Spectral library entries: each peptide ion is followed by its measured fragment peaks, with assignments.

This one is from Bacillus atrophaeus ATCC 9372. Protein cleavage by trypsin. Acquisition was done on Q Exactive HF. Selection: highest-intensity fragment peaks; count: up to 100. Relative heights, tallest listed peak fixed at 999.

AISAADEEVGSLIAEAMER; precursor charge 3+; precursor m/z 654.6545
136.075	234	?
143.118	107	?
147.114	67	?
157.133	419	a2
159.075	56	internal SA
159.091	73	?
171.111	72	?
173.092	69	internal AE-28
173.128	104	internal IS-28
175.119	308	y1
183.149	130	?
185.128	217	b2
187.144	66	?
197.128	73	?
201.086	127	internal AE
201.123	125	internal IS
217.082	78	internal DE-28
229.118	69	internal EV
242.147	65	?
245.075	67	internal DE
255.107	126	?
265.009	59	?
272.161	76	b3
283.142	69	?
303.466	58	?
304.159	65	y2
322.502	65	?
356.071	81	?
357.068	67	?
405.209	64	?
435.200	91	y3
506.236	339	y4
545.321	189	?
575.267	63	?
585.218	70	?
609.962	97	?
610.298	251	?
618.294	71	?
619.967	162	?
620.297	202	?
624.294	78	?
629.960	140	?
631.308	99	?
635.277	370	y5
701.391	85	?
701.817	75	?
702.293	68	?
706.316	999	y6
749.439	65	?
766.369	111	?
772.345	67	?
778.375	140	?
787.347	101	b8
819.405	421	y7
853.406	212	?
879.496	140	?
886.407	80	b9
896.414	68	?
932.479	76	y8
1012.454	142	b11-18
1019.503	84	y9
1076.544	264	y10
1077.533	185	?
Conf.: near certain, 99%

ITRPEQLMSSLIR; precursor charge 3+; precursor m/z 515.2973
110.071	121	?
120.081	226	?
127.086	83	?
129.102	478	?
136.076	289	?
145.682	59	?
147.112	120	?
150.058	85	?
156.719	64	?
169.134	73	?
173.128	171	?
175.119	495	y1
180.101	110	?
185.103	62	?
185.164	116	?
187.144	111	a2
191.085	162	?
197.128	122	b2-18
199.180	587	?
201.123	95	?
202.444	54	?
215.139	99	b2
216.097	76	?
217.135	74	?
219.079	128	?
227.175	226	?
229.119	88	?
260.196	58	?
261.090	73	?
261.124	109	?
271.174	70	y2-17
303.428	76	?
307.683	108	?
342.201	107	?
363.201	166	b6^2
364.233	86	?
367.143	71	?
401.288	81	y3
405.746	68	?
446.272	221	?
455.697	59	?
457.270	106	?
459.254	123	?
459.763	65	?
466.275	111	?
469.254	74	?
488.318	181	y4
534.269	98	?
559.355	214	?
575.350	813	y5
581.302	234	?
583.308	118	?
597.335	124	b5
612.299	74	?
626.826	77	?
627.381	103	?
671.300	93	?
673.385	164	?
688.393	204	?
694.383	168	?
706.394	470	y6
707.383	230	b6-18
715.881	192	y12^2
716.394	119	?
725.391	512	b6
771.470	282	?
803.425	999	?
810.478	208	a7
819.434	225	?
820.460	126	b7-18
838.473	192	b7
916.499	149	?
917.508	163	?
1051.543	109	?
1052.541	157	?
Conf.: very likely, 90%